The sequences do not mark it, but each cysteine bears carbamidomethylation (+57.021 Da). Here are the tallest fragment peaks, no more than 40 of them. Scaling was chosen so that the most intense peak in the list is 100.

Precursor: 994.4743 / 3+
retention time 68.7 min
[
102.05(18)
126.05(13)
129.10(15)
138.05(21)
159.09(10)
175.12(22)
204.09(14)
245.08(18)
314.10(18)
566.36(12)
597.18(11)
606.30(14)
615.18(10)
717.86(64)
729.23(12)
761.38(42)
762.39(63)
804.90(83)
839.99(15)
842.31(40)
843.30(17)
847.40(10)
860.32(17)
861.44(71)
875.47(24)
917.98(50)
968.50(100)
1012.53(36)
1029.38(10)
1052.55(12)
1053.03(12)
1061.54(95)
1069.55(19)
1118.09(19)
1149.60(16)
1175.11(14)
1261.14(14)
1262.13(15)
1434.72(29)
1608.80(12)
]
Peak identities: {"175.12": "y1 +R", "606.30": "y5", "762.39": "y7 +GV", "875.47": "y8 +I", "1012.53": "y9 +H", "1149.60": "y10 +H", "1434.72": "y13 +PST", "717.86": "y13 2+", "761.38": "y14 2+ +S", "1608.80": "y15 +S", "804.90": "y15 2+", "861.44": "y16 2+ +L", "917.98": "y17 2+ +L", "968.50": "y18 2+ +T", "1061.54": "y19 2+ +W", "1118.09": "y20 2+ +L", "1175.11": "y21 2+ +N", "860.32": "b8", "1053.03": "y19-NH3 2+", "314.10": "b3-H2O", "615.18": "b6-H2O", "729.23": "b7-H2O", "842.31": "b8-H2O", "843.30": "b8-NH3", "1029.38": "b9-NH3", "102.05": "a1", "245.08": "internal-DE", "159.09": "imm(W)"}
Candidates:
1. ESDEGDNLWTLLSSPSTHHIGVCSLAR, probability 99%
Mods: only the fixed ones
Monoisotopic mass: 2980.3985 Da
Precursor mass error: +0.9 ppm
Protein match: Maestro heat-like repeat-containing protein family member 2B (MROH2B, Q7Z745)

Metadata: Organism(s): Homo sapiens. Conditions of this sample: material: ejaculated spermatozoa. The digestion used trypsin. Precursors were fragmented using HCD.